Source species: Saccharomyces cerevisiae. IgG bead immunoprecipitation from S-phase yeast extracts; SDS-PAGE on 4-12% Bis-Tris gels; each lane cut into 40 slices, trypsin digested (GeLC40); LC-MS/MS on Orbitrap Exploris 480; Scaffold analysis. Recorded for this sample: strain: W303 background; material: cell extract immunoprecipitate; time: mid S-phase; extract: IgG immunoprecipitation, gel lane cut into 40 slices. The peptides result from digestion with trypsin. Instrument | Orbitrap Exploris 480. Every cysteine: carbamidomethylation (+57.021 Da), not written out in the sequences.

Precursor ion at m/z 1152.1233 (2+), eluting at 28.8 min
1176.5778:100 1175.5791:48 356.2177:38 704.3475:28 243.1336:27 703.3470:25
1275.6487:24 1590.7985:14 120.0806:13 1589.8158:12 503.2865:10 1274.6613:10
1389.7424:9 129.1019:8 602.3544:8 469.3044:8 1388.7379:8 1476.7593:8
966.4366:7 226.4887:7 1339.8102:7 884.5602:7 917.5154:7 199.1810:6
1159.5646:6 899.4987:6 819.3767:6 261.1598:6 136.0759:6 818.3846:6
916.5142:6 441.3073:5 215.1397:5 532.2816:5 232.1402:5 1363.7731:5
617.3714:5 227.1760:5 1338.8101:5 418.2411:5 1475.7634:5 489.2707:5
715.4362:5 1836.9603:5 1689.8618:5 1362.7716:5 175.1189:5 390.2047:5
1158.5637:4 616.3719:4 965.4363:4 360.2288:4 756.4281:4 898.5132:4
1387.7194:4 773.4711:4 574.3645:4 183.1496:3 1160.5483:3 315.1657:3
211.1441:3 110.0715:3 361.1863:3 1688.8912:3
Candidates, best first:
1. IELIFVNSLVPIFDGNNSVGR 0.99
Modified residues: none
Calculated monoisotopic mass: 2302.2321 Da
Precursor mass error: -0.0 ppm
Matched intensity: 44%
Bond coverage: 15 of 20
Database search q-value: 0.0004
Species: Saccharomyces cerevisiae
Neutral mass: 2302.232 Da
Stretches of unproven order: I1-E2, N7-S8, P11-I12, G15-N16, S18-V19
Labelled peaks:
| m/z | ion |
|---|---|
| 120.0806 | imm. F |
| 175.1189 | y(1) |
| 215.1397 | a(2) |
| 232.1402 | y(2) |
| 243.1336 | b(2) |
| 315.1657 | int. NSL |
| 356.2177 | b(3) |
| 360.2288 | int. IFV |
| 361.1863 | int. FVN |
| 418.2411 | y(4) |
| 441.3073 | a(4) |
| 469.3044 | b(4) |
| 503.2865 | int. ELIF |
| 532.2816 | y(5) |
| 616.3719 | b(5) |
| 703.3470 | y(7) |
| 715.4362 | b(6) |
| 818.3846 | y(8) |
| 898.5132 | b(8)-H2O |
| 899.4987 | b(8)-NH3 |
| 916.5142 | b(8) |
| 965.4363 | y(9) |
| 1158.5637 | y(11)-NH3 |
| 1175.5791 | y(11) |
| 1274.6613 | y(12) |
| 1338.8101 | b(12) |
| 1339.8102 | b(12) iso1 |
| 1387.7194 | y(13) |